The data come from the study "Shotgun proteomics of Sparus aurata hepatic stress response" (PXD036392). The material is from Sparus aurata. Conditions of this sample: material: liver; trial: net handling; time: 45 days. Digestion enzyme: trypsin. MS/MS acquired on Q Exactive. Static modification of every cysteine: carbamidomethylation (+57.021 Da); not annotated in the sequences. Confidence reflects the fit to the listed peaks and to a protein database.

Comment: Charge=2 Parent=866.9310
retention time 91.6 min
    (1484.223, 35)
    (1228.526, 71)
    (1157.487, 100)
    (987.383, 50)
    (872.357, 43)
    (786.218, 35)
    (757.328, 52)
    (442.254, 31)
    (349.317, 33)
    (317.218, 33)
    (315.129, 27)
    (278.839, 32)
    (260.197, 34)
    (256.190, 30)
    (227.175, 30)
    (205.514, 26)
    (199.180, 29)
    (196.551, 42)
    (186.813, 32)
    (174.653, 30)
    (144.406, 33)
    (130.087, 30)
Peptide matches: {"HTGDSKMDGLSSKELK": 0.60}
Neutral mass: 1731.847 Da
Fragment annotation:
- 130.087: y1-NH3
- 260.197: y2
- 757.328: b7
- 872.357: b8